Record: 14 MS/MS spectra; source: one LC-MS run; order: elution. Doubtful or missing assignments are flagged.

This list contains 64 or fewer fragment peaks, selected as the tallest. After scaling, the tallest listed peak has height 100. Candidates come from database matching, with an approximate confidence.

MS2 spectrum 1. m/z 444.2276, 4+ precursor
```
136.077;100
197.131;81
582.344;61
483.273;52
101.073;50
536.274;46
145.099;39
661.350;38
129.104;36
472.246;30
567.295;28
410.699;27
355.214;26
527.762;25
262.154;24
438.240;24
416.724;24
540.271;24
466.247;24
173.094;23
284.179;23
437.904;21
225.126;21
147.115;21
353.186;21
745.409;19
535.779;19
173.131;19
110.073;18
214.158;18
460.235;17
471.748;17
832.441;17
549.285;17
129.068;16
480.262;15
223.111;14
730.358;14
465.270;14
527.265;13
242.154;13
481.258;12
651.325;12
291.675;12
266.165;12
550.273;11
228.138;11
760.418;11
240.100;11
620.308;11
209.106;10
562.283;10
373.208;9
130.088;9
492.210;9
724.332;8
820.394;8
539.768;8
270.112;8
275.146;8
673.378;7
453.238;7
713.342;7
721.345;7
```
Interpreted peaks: 262.15 = y2 +SR, 492.21 = y4 +DD, 620.31 = y5 +K, 820.39 = y7 +AE, 410.70 = y7^2, 460.24 = y8^2 +V, 651.33 = y12^2, 724.33 = b7-18
Best hit: ENTKPGDIVAEKDDSR
Match probability: 90%
Other candidates: none

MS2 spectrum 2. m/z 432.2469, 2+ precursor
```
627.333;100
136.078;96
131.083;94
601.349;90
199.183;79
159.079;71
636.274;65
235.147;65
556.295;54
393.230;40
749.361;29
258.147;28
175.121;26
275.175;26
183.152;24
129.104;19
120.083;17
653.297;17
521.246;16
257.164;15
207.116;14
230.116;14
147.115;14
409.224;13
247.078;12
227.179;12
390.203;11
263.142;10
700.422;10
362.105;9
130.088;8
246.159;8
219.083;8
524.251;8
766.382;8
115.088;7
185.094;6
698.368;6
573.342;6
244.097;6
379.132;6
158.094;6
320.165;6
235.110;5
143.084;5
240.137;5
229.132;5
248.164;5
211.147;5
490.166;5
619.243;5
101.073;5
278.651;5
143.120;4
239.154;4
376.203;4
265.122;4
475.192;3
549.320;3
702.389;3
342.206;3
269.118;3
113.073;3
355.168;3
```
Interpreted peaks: 175.12 = y1 +R, 246.16 = y2 +A, 601.35 = y6, 700.42 = y7 +V, 263.14 = b2 +YV, 320.17 = b3 +G, 158.09 = y1-17, 229.13 = y2-17, 235.15 = a2, 136.08 = immonium Y
Best hit: YVGIANAR
Match probability: 99%
Other candidates: none

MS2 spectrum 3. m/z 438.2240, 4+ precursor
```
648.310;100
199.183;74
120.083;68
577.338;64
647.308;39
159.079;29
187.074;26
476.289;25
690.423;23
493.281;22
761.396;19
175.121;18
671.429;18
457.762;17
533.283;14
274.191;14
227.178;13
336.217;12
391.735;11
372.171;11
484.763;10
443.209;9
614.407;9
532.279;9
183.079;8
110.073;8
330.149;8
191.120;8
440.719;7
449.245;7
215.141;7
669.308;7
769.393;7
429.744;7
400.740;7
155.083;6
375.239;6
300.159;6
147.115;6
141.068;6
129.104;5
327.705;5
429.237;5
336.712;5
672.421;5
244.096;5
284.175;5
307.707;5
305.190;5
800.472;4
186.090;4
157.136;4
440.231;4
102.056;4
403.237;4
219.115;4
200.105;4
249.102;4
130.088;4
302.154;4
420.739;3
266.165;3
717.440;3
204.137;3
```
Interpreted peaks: 147.12 = y1 +K, 284.18 = y2 +H, 769.39 = y6, 372.17 = b3 +AYH, 443.21 = b4 +A, 669.31 = b6 +PE, 129.10 = y1-18, 130.09 = y1-17, 266.17 = y2-18, 440.72 = y7-17^2, 102.06 = immonium E, 110.07 = immonium H
Best hit: AYHAPEIAQDEQLHK
Match probability: 90%
Other candidates: none
Probably mixed in: DALTTTVR, 2+, precursor 438.75. Ions: 175.12 = y1, 187.07 = b2, 274.19 = y2, 300.16 = b3, 375.24 = y3, 476.29 = y4, 577.34 = y5, 690.42 = y6

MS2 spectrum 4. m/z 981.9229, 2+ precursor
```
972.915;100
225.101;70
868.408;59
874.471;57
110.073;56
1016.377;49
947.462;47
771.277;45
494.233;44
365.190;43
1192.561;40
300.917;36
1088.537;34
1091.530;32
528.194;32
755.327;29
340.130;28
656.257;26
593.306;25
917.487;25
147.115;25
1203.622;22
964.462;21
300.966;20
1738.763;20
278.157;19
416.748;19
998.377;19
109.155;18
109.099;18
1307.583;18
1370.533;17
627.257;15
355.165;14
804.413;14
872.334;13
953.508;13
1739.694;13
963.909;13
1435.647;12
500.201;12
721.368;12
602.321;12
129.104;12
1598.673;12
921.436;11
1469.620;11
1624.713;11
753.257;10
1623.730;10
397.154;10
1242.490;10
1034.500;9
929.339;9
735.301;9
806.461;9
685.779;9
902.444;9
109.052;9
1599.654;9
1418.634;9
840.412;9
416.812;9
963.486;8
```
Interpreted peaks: 147.12 = y1 +K, 278.16 = y2 +M, 365.19 = y3 +S, 494.23 = y4 +E, 593.31 = y5 +V, 721.37 = y6 +Q, 947.46 = y8 +PE, 1034.50 = y9 +S, 1091.53 = y10 +G, 1192.56 = y11 +T, 1307.58 = y12 +D, 1435.65 = y13 +Q, 1623.73 = y15 +GM, 1738.76 = y16 +D, 225.10 = b2 +HS, 340.13 = b3 +D, 397.15 = b4 +G, 528.19 = b5 +M, 656.26 = b6 +Q, 771.28 = b7 +D, 872.33 = b8 +T, 929.34 = b9 +G, 1016.38 = b10 +S, 1242.49 = b12 +PE, 1370.53 = b13 +Q, 685.78 = b13^2, 1469.62 = b14 +V, 735.30 = b14^2, 1598.67 = b15 +E, 129.10 = y1-18, 1418.63 = y13-17, 998.38 = b10-18, 500.20 = a5, 972.92 = p-18^2, 355.17 = internal PEQ, 110.07 = immonium H
Best hit: HSDGMQDTGSPEQVESMK
Match probability: 99%
Other candidates: none

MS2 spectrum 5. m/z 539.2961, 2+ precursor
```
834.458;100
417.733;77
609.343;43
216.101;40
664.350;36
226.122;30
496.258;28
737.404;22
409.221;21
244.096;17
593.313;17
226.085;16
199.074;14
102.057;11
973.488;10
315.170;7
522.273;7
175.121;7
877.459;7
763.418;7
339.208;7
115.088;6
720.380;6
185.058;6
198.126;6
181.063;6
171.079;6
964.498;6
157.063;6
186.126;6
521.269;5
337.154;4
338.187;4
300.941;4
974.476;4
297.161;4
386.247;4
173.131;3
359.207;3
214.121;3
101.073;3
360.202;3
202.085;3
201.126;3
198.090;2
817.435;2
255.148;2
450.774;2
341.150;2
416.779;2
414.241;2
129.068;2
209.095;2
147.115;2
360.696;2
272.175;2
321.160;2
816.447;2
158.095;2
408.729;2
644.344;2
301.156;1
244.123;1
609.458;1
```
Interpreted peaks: 175.12 = y1 +R, 272.18 = y2 +P, 359.21 = y3 +S, 522.27 = y4 +Y, 593.31 = y5 +A, 297.16 = y5^2, 664.35 = y6 +A, 763.42 = y7 +V, 877.46 = y8 +N, 964.50 = y9 +S, 201.13 = b2 +LS, 315.17 = b3 +N, 414.24 = b4 +V, 158.10 = y1-17, 255.15 = y2-17, 173.13 = a2, 386.25 = a4
Best hit: LSNVAAYSPR
Match probability: 99%
Other candidates: none
Probably mixed in: NEPQLSAYR, 2+, precursor 539.28. Ions: 244.10 = b2, 338.19 = y2, 341.15 = b3, 496.26 = y4, 609.34 = y5, 737.40 = y6, 834.46 = y7

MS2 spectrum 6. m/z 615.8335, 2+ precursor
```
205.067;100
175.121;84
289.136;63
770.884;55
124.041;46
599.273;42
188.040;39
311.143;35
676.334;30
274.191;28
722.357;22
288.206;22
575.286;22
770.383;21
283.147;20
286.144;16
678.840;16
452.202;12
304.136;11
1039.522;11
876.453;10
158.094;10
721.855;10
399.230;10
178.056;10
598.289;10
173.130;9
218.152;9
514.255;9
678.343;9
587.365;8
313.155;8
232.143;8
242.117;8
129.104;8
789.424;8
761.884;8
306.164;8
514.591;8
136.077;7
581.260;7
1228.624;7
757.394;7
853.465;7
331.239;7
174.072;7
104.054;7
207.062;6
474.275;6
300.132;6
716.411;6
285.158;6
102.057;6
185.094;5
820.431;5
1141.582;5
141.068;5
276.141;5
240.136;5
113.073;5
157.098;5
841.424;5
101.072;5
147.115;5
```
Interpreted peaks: 175.12 = y1 +R, 232.14 = y2 +G, 474.28 = y4 +LE, 676.33 = y6 +SD, 757.39 = b7, 158.09 = y1-17, 1039.52 = b10-17, 102.06 = immonium E
Best hit: LRDIGSDLEGR
Match probability: 90%
Other candidates: none

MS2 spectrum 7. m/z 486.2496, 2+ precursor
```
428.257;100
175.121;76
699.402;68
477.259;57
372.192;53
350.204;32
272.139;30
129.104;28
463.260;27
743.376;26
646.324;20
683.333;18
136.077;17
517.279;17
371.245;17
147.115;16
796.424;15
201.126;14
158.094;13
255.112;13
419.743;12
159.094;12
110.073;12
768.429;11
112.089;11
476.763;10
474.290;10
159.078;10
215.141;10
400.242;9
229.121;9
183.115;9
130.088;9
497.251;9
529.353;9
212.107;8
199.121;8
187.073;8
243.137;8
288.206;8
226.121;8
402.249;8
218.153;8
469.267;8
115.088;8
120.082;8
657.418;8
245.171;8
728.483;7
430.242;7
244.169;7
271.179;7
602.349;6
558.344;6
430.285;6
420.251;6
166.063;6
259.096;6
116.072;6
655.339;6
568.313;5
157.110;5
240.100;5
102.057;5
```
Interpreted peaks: 175.12 = y1 +R, 402.25 = y3 +LN, 517.28 = y4 +D, 646.32 = y5 +E, 743.38 = y6 +P, 372.19 = y6^2, 229.12 = b2 +LD, 683.33 = b6, 157.11 = y1-18, 158.09 = y1-17, 272.14 = y2-17, 201.13 = a2, 655.34 = a6, 102.06 = immonium E, 112.09 = immonium R-17
Best hit: LDPEDLNR
Match probability: 99%
Other candidates: none

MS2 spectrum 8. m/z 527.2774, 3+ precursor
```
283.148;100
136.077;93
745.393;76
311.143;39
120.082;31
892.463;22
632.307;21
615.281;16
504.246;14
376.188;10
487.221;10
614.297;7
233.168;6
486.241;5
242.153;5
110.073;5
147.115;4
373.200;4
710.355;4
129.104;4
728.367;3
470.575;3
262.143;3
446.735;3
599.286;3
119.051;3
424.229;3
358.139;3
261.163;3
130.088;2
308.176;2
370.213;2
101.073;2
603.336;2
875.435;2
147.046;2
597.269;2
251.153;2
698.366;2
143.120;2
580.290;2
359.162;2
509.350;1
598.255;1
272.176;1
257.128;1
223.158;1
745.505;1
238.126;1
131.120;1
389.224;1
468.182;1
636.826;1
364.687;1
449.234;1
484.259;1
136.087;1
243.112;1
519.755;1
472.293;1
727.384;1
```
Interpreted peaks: 698.37 = y6, 449.23 = y8^2 +AQ, 580.29 = y10^2 +FD, 636.83 = y11^2 +L, 470.58 = y12^3 +H, 308.18 = b3 +AVH, 143.12 = a2, 101.07 = immonium Q, 110.07 = immonium H, 120.08 = immonium F
Best hit: AVHLFDAQGHEVTR
Match probability: 65%
Other candidates: none
Probably mixed in: YFLQQNDK, 2+, precursor 528.27. Ions: 147.12 = y1, 262.14 = y2, 311.14 = b2, 376.19 = y3, 424.23 = b3, 504.25 = y4, 632.31 = y5, 745.39 = y6, 892.46 = y7

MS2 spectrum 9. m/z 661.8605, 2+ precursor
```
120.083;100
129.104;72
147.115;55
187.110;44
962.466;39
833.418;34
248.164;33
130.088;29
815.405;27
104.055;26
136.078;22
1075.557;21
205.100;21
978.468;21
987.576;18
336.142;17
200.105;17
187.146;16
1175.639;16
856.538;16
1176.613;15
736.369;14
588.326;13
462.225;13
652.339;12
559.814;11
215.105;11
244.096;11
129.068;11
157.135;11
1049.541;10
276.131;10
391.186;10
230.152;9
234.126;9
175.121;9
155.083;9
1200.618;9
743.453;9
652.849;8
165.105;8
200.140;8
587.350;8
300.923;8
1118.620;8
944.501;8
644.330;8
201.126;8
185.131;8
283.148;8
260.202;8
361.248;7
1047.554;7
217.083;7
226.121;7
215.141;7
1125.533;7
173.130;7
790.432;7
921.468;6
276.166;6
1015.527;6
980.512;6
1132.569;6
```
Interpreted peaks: 147.12 = y1 +K, 248.16 = y2 +T, 361.25 = y3 +I, 587.35 = y5 +PE, 743.45 = y6 +R, 856.54 = y7 +L, 987.58 = y8 +M, 1118.62 = y9 +M, 559.81 = y9^2, 1175.64 = y10 +G, 588.33 = y10^2, 205.10 = b2 +FG, 336.14 = b3 +M, 736.37 = b6 +MLR, 833.42 = b7 +P, 962.47 = b8 +E, 1075.56 = b9 +I, 1176.61 = b10 +T, 129.10 = y1-18, 130.09 = y1-17, 230.15 = y2-18, 815.41 = b7-18, 1047.55 = a9, 652.85 = p-18^2, 187.15 = internal IT-28, 215.14 = internal IT, 104.06 = immonium M, 120.08 = immonium F
Best hit: FGMMLRPEITK
Match probability: 99%
Other candidates: none
Probably mixed in: AGAFYYYNDIK, 2+, precursor 662.82. Ions: 129.07 = b2, 200.11 = b3, 260.20 = y2, 652.34 = y5, 978.47 = y7, 1125.53 = y8

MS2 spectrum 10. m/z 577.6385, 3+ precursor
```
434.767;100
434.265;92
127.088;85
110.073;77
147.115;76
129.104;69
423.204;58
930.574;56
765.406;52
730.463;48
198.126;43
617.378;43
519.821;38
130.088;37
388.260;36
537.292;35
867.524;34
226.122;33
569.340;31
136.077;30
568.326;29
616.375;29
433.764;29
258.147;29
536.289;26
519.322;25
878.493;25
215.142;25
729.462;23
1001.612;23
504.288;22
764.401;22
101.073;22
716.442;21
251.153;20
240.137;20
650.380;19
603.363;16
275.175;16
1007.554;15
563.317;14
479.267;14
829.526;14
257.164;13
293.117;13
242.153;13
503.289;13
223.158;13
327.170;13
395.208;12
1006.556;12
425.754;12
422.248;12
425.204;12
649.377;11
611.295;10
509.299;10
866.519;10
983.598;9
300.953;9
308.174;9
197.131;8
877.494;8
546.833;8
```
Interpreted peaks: 147.12 = y1 +K, 479.27 = y9^2, 563.32 = y11^2 +PA, 130.09 = y1-17, 215.14 = a2, 110.07 = immonium H, 136.08 = immonium Y
Best hit: EIYEAPAAAVLM(+15.99)TAHK
Match probability: 60%
Other candidates: none

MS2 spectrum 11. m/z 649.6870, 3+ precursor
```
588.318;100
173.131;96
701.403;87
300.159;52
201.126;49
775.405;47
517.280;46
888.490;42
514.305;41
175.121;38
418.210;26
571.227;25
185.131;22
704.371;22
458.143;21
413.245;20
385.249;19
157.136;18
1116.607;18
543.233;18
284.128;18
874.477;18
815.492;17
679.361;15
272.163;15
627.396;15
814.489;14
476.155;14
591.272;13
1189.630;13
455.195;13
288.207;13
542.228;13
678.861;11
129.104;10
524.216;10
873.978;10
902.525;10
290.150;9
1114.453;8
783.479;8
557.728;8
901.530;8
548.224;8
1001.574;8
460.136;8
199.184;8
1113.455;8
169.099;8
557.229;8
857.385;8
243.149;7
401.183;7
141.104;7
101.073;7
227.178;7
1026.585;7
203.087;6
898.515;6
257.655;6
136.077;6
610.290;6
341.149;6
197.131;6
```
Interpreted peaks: 175.12 = y1 +R, 288.21 = y2 +L, 514.31 = y4 +PE, 257.66 = y4^2, 627.40 = y5 +I, 783.48 = y7 +GV, 1189.63 = y10 +YEN, 873.98 = y15^2, 201.13 = b2 +TV, 272.16 = b3 +A, 173.13 = a2, 136.08 = immonium Y, 874.48 = y15^2 13C
Best hit: TVAMINKYENGVIPELR
Match probability: 90%
Other candidates: none

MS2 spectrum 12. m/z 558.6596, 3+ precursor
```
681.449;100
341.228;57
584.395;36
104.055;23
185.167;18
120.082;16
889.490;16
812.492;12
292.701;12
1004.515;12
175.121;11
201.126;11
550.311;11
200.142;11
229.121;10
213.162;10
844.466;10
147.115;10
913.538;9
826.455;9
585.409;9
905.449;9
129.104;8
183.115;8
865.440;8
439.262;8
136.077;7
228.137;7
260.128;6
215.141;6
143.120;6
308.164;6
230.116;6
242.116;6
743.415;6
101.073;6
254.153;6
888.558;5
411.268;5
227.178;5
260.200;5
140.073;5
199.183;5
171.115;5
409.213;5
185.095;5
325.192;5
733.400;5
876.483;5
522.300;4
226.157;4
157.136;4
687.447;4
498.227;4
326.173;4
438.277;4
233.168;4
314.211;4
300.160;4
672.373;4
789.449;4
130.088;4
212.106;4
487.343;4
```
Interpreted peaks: 175.12 = y1 +R, 487.34 = y4 +AIK, 584.40 = y5 +P, 292.70 = y5^2, 681.45 = y6 +P, 341.23 = y6^2, 812.49 = y7 +M, 913.54 = y8 +T, 230.12 = b2 +QT, 200.14 = y3-17^2, 212.11 = b2-18, 325.19 = b3-18, 326.17 = b3-17, 438.28 = b4-18, 439.26 = b4-17, 672.37 = b6-18, 743.42 = b7-18, 844.47 = b8-18, 101.07 = a1, 199.18 = internal LL-28, 215.14 = internal TL, 227.18 = internal LL, 242.12 = internal SAT-18, 260.13 = internal SAT, 104.06 = immonium M, 120.08 = immonium F
Best hit: QTLLFSATMPPAIKR
Match probability: 99%
Other candidates: none

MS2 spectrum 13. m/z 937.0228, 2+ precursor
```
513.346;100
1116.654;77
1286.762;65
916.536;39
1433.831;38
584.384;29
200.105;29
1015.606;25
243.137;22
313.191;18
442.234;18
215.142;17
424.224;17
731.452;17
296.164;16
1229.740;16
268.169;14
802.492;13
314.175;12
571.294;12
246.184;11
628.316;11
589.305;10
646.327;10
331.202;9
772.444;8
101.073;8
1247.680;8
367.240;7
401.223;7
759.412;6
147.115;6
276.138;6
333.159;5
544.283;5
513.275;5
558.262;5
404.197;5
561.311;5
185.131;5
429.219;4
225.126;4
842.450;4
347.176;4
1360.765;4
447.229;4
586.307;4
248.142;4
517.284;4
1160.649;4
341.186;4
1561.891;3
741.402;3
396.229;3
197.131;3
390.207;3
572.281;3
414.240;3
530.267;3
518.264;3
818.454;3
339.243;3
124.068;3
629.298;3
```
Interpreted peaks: 147.12 = y1 +K, 818.45 = y7, 1160.65 = y10 +TQI, 1247.68 = y11 +S, 1360.77 = y12 +L, 185.13 = b2 +AL, 314.18 = b3 +E, 442.23 = b4 +Q, 513.28 = b5 +A, 296.16 = b3-18, 424.22 = b4-18, 414.24 = a4, 101.07 = immonium Q
Best hit: ALEQALSTQIVDNVLMK
Match probability: 90%
Other candidates: none

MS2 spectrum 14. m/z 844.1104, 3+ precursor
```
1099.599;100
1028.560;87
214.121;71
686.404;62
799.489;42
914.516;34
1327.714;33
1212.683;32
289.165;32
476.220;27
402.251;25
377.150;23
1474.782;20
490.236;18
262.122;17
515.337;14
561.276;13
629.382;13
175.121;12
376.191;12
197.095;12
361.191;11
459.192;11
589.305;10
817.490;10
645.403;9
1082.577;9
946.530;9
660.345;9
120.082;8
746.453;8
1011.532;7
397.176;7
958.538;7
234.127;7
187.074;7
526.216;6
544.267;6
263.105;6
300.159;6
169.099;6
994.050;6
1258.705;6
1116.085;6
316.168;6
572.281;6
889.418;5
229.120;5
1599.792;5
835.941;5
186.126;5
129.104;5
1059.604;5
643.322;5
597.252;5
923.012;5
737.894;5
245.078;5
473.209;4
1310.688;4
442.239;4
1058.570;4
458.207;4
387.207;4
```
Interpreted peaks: 645.40 = y7, 746.45 = y8 +T, 817.49 = y9 +A, 946.53 = y10 +E, 923.01 = y18^2, 958.54 = y19^2 +A, 994.05 = y20^2 +A, 1058.57 = y21^2 +E, 1116.09 = y22^2 +D, 187.07 = b2 +EG, 300.16 = b3 +L, 129.10 = y1-18, 397.18 = b4-18, 526.22 = b5-18, 597.25 = b6-18
Best hit: EGLDEAAANELKETLEATGASVALK
Match probability: 90%
Other candidates: none
Probably mixed in: VNFDLANDLGNLLNR, 2+, precursor 844.45. Ions: 175.12 = y1, 214.12 = b2, 289.17 = y2, 361.19 = b3, 402.25 = y3, 476.22 = b4, 515.34 = y4, 589.31 = b5, 629.38 = y5, 660.35 = b6, 686.40 = y6, 799.49 = y7, 889.42 = b8, 914.52 = y8, 1028.56 = y9, 1099.60 = y10, 1212.68 = y11, 1327.71 = y12, 1474.78 = y13

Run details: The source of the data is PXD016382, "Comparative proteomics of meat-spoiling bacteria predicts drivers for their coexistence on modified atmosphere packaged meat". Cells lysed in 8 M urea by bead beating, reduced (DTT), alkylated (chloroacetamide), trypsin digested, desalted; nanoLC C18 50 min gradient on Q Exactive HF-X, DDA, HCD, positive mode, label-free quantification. The sample: material: bacterial cells; medium: meat simulation medium; time: exponential growth phase. Digestion was done with trypsin. Which instrument and fragmentation? Q Exactive HF-X and HCD.